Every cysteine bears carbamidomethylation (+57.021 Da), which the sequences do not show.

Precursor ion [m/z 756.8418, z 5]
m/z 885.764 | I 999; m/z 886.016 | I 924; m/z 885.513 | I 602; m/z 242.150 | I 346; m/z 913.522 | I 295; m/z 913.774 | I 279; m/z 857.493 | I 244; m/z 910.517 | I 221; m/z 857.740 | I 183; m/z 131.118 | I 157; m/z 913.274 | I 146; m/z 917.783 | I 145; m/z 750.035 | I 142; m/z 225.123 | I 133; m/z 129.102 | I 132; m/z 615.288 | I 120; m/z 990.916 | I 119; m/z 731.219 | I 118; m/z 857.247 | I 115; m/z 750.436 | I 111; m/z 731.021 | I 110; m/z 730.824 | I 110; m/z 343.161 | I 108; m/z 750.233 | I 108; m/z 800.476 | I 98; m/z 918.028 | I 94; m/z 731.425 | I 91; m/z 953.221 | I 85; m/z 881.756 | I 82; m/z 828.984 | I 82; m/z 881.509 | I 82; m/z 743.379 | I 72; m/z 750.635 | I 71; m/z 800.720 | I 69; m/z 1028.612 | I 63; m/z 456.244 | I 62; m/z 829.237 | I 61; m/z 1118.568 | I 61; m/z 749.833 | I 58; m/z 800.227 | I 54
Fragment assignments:
  242.15 b2
  857.49 y13(2+)
  910.52 y21(3+)
  225.12 b2-NH3
  615.29 y4
  990.92 y23(3+)
  750.44 y17(3+)
  343.16 int. LND
  953.22 y22(3+)
  743.38 y5
  1028.61 y24(3+)
  1118.57 y8
Possible peptides:
1. LQLNDLLIKPVQRIMKYQLLLKDFLKYYNR | high
PTMs: none
Calculated mass: 3779.1688 Da
Cleavages seen: 10 of 29
Species: Homo sapiens
Measured neutral mass: 3779.173 Da
Residues whose order the peaks leave open: L1-Q2, L3-L6, P10-R13, I14-Y17, Q18-K22, D23-L25, Y27-R30

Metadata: The sample under study is from Homo sapiens. Digested with trypsin. Dissociation method: HCD.